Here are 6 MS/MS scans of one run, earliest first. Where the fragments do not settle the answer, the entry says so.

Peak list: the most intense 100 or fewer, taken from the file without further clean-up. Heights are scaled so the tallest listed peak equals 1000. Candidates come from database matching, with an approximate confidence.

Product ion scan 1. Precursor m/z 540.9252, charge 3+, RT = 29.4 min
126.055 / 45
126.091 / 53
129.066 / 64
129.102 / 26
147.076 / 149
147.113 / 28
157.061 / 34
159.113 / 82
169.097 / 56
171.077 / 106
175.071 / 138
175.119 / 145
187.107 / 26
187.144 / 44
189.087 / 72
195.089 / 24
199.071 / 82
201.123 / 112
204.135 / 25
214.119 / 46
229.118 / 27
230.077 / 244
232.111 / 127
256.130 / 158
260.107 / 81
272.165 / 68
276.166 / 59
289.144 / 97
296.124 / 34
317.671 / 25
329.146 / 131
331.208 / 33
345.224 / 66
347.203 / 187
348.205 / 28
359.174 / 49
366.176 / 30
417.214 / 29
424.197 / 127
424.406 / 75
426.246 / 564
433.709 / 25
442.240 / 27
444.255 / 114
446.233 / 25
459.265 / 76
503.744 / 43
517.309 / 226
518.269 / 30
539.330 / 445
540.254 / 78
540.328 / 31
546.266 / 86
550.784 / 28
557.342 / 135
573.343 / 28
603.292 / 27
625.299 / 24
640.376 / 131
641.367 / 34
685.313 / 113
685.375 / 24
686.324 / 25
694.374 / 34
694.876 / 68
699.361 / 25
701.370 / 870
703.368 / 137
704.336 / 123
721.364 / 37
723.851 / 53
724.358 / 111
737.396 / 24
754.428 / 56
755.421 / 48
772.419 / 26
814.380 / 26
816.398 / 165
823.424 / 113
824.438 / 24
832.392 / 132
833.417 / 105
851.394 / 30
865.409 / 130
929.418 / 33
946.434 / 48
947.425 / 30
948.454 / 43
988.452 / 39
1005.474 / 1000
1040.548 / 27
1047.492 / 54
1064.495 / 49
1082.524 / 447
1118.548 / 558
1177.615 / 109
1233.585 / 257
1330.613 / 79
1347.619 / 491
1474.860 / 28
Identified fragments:
y1+ 175.12
y2+ 276.17
y3+ 347.20
y6+ 833.42
y6++ 417.21
y7+ 948.45
y8+ 1005.47
y9+ 1118.55
y10+ 1233.59
y11+ 1347.62
y12++ 723.85
b2+ 175.07
y5-NH3+ 701.37
y6-NH3+ 816.40
y8-NH3+ 988.45
b2-H2O+ 157.06
b3-H2O+ 256.13
a2+ 147.08
internal SV-CO 159.11
internal SV-H2O 169.10
internal SV 187.11
internal DI-CO 201.12
internal VN 214.12
internal DI 229.12
internal ND 230.08
internal VND 329.15
y3+ M+1 348.21
Putative peptide: SSVNDIGDDWK[Carbamidomethyl]ATR
Probability correct: 65%
Runners-up: SSVNDIGDD[Carbamidomethyl]WKATR (10%); another sequence or form (25%)
Positional isomers that this scan does not fully resolve.

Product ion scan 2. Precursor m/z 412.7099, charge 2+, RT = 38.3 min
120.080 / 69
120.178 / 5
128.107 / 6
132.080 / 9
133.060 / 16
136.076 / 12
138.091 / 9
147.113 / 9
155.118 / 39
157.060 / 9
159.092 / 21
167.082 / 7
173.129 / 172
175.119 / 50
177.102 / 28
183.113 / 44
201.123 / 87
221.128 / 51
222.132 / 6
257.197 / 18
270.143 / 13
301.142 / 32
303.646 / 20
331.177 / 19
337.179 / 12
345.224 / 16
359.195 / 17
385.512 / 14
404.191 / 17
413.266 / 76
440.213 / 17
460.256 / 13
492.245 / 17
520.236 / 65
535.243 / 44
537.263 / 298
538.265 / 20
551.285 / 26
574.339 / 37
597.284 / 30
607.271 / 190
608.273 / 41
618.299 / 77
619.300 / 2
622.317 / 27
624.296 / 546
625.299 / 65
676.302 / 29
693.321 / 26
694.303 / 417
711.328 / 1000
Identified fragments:
y1+ 147.11
y5+ 624.30
y6+ 711.33
b2+ 201.12
b5+ 607.27
y5-H2O++ 303.65
y6-H2O+ 693.32
y6-NH3+ 694.30
b2-H2O+ 183.11
a2+ 173.13
prec-NH3++ 404.19
imm(Y) 136.08
b5+ M+1 608.27
y5+ M+1 625.30
Putative peptide: LSYGE[Carbamidomethyl]AK
Probability correct: 25%
Runners-up: TVSSSSTR (20%); LSYGEAK[Carbamidomethyl] (5%); another sequence or form (50%)

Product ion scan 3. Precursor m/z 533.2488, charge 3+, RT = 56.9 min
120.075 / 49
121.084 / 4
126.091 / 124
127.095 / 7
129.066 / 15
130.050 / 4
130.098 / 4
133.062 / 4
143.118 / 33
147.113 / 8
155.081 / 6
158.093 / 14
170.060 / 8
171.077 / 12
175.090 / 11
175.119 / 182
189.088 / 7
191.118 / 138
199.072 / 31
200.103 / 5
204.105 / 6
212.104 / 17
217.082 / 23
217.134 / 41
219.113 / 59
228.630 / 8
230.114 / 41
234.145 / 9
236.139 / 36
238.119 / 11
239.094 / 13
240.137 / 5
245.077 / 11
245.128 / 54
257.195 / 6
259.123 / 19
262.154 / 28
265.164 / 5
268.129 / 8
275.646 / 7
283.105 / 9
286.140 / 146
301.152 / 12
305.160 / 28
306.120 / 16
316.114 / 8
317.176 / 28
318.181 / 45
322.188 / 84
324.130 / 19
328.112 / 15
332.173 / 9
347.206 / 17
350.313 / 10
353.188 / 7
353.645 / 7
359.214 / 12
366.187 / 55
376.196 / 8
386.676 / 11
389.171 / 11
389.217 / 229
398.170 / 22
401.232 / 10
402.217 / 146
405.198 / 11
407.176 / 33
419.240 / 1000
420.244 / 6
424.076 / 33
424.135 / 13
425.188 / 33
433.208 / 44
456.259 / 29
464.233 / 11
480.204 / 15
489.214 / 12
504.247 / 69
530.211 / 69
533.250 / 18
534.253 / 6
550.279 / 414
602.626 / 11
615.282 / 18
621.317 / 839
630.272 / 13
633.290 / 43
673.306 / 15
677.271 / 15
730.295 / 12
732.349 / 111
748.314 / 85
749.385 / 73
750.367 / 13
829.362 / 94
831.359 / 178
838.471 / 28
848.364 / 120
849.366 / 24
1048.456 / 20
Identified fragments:
y1+ 175.12
y2+ 322.19
y3+ 419.24
y4+ 550.28
y4++ 275.65
y5+ 621.32
y6+ 749.39
b2+ 219.11
b3+ 389.22
b4+ 504.25
b5+ 633.29
b6+ 748.31
b7++ 425.19
b8++ 489.21
b9+ 1048.46
y1-NH3+ 158.09
y2-NH3+ 305.16
y3-H2O+ 401.23
y3-NH3+ 402.22
y6-NH3+ 732.35
b5-H2O+ 615.28
b6-H2O+ 730.30
b7-H2O+ 831.36
b8-H2O++ 480.20
b11-NH3++ 630.27
a2+ 191.12
prec+++ 533.25
internal DT-CO 189.09
internal DT-H2O 199.07
internal QA 200.10
internal TQ-H2O 212.10
internal DT 217.08
internal PF-CO 217.13
internal TQ 230.11
internal DE 245.08
internal PF 245.13
internal K[Acetyl]D 286.14
internal TQA 301.15
internal FK[Acetyl] 318.18
internal FK[Acetyl]D 433.21
internal K[Acetyl]DED 530.21
imm(K(ac)-NH3) 126.09
imm(K(ac)) 143.12
imm(K(ac)-NH3) M+1 127.10
y3+ M+1 420.24
Putative peptide: AFK[Acetyl]DEDTQAMPFR
Probability correct: 85%
Runners-up: another sequence or form (15%)
PTMs: acetylation on K3
Monoisotopic mass: 1596.7242 Da
Bonds covered: 11 of 12
Organism: Gallus gallus

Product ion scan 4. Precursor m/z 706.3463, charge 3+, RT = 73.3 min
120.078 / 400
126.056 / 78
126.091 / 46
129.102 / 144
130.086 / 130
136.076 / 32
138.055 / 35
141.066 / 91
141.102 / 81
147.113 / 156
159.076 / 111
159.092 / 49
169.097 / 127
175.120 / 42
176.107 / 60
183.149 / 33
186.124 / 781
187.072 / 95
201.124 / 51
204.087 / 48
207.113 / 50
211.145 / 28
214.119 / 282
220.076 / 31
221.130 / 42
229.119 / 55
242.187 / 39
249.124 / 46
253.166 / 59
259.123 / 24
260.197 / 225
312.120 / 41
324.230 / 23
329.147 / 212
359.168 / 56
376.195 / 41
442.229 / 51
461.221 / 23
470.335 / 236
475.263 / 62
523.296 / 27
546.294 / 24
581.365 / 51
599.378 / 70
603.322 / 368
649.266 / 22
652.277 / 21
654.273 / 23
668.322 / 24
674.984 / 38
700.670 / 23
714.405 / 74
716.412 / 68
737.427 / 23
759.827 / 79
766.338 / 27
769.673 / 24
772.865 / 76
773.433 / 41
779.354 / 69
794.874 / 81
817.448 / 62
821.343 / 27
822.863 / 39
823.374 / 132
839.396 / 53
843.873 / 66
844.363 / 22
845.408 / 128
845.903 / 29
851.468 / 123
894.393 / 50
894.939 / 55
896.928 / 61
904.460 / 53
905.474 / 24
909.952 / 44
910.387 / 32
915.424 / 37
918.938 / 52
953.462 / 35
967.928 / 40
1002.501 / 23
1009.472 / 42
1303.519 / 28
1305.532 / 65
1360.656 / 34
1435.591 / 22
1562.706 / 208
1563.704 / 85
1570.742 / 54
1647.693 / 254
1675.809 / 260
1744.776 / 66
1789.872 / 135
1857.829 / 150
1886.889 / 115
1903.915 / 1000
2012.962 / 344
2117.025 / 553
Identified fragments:
y1+ 147.11
y2+ 260.20
y4+ 470.34
y5+ 599.38
y6+ 714.41
y7+ 851.47
y13+ 1562.71
y14+ 1675.81
y15++ 894.94
y16+ 1903.92
b2+ 214.12
b3+ 329.15
b4+ 442.23
b7+ 779.35
b8+ 910.39
b9+ 1009.47
b13++ 759.83
b14+ 1647.69
b15+ 1744.78
b16+ 1857.83
y1-H2O+ 129.10
y1-NH3+ 130.09
y2-H2O+ 242.19
y5-H2O+ 581.37
y13-H2O++ 772.87
y16-NH3+ 1886.89
b3-NH3+ 312.12
a2+ 186.12
prec-NH3+++ 700.67
prec+ 2117.03
internal PI-CO 183.15
internal LS 201.12
internal PI 211.15
internal DL 229.12
internal PIL 324.23
y13+ M+1 1563.70
Putative peptide: NVDLLSDMVQEHDEPILK and a sodium ion in place of a proton (+21.982 Da), position not fixed by the fragments
Probability correct: 90%

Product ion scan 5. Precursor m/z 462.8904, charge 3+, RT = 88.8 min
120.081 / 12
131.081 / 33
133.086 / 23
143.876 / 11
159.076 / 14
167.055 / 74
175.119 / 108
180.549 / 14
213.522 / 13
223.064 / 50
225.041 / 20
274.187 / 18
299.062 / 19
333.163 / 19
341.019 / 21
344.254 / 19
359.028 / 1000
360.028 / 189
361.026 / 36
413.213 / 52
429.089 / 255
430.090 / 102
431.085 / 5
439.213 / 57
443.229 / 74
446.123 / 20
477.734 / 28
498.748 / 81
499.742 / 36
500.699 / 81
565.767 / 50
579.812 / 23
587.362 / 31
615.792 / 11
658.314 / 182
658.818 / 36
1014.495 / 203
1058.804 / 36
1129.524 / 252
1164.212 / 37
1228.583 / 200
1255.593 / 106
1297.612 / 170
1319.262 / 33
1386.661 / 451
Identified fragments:
y1+ 175.12
y2+ 274.19
y7++ 443.23
y8+ 1014.50
y9+ 1129.52
y10+ 1228.58
y11++ 658.31
y11+++ 439.21
b2+ 159.08
y8-H2O++ 498.75
y11-H2O+ 1297.61
a2+ 131.08
prec+ 1386.66
imm(F) 120.08
y11++ M+1 658.82
Putative peptide: ASVDELFAEIVR with a calcium ion in place of two protons (+37.947 Da); the site is not settled
Probability correct: 90%
Organism: Homo sapiens

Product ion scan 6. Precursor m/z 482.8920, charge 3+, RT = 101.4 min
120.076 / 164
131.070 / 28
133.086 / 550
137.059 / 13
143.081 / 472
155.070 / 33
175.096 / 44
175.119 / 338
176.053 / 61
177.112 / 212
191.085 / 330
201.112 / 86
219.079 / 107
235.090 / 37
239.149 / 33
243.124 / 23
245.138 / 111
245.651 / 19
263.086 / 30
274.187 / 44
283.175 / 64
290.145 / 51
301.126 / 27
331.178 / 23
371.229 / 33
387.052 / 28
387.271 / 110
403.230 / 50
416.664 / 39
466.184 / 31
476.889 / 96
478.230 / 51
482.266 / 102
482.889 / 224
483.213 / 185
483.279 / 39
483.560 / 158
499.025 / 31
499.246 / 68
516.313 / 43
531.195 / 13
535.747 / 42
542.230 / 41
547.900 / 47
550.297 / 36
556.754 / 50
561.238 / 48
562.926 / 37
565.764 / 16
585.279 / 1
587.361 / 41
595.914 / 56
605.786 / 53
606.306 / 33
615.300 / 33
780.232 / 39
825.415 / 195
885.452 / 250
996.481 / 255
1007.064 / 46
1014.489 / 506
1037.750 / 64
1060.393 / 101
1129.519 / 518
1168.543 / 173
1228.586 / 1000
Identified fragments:
y1+ 175.12
y2+ 274.19
y3+ 387.27
y4+ 516.31
y8+ 1014.49
y9+ 1129.52
y10+ 1228.59
b2+ 219.08
b9+ 1060.39
y8-H2O+ 996.48
y9-NH3++ 556.75
y10-H2O++ 605.79
a2+ 191.09
prec-H2O+++ 476.89
prec+++ 482.89
Putative peptide: SMVDELFAEIVR + a calcium ion in place of two protons (+37.947 Da) (site open)
Probability correct: 90%
Organism: Homo sapiens

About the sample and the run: Species listed for the study: Homo sapiens and Mus musculus. Proteins were digested with trypsin. The measurements were made on Q Exactive.